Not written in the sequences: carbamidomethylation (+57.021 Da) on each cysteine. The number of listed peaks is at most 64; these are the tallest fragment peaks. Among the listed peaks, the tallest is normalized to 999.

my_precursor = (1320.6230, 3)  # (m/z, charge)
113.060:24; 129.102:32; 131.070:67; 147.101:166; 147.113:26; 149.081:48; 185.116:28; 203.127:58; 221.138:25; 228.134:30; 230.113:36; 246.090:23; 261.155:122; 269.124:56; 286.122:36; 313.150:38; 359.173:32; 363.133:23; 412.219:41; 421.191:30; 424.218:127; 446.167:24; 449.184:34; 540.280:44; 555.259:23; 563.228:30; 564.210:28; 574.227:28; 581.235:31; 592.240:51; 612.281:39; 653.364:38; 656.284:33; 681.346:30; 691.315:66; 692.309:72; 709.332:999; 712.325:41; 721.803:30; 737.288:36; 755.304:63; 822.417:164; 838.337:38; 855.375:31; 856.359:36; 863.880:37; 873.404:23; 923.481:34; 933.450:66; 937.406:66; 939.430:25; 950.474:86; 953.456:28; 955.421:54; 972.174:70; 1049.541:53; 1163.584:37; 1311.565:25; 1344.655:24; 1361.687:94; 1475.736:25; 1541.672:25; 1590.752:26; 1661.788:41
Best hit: M(+15.99)GGTTQYTVNNQMVNATLMNIADNPTNVQLPGMYNK
Reliability: confident
Modified residues: oxidation on M1; Calculated monoisotopic mass: 3958.8322 Da; Precursor mass error: +3.8 ppm; Share of listed intensity explained: 74%; Cleavages seen: 20 of 35; Neutral mass: 3958.847 Da; Residues the ladder does not order: M1-T4, T5-Q6, T8-V9, N10-Q12, M13-V14, N15-I21, P25-T26
Assignments: y1-H2O = 129.102, y1 = 147.113, internal NI = 228.134, internal TQ = 230.113, internal MN = 246.090, y2 = 261.155, internal PGM = 286.122, internal NPT = 313.150, internal QMV = 359.173, b4 = 363.133, internal PTNV = 412.219, y3 = 424.218, b5-H2O = 446.167, internal PGMY = 449.184, internal PTNVQ = 540.280, y4 = 555.259, internal PGMYN = 563.228, b6-H2O = 574.227, b6 = 592.240, y5 = 612.281, internal PTNVQL = 653.364, y12++ = 681.346, y6-NH3 = 692.309, y6 = 709.332, b7-H2O = 737.288, b7 = 755.304, y7 = 822.417, b8-H2O = 838.337, y8-NH3 = 933.450, b9-H2O = 937.406, y8 = 950.474, b9 = 955.421, y9 = 1049.541, y10 = 1163.584, b12 = 1311.565, y12-NH3 = 1344.655, y12 = 1361.687, y13 = 1475.736, b14 = 1541.672, y14 = 1590.752, y15 = 1661.788

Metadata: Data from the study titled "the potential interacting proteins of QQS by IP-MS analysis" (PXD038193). Derived from Arabidopsis thaliana. Conditions of this sample: material: anthers; time: flower stage 12-15; genotype: QQS overexpression (35S:QQS-GFP); extract: anti-GFP immunoprecipitation. Peptides were generated by digestion with trypsin. Fragmentation was carried out by HCD, with LTQ as the instrument.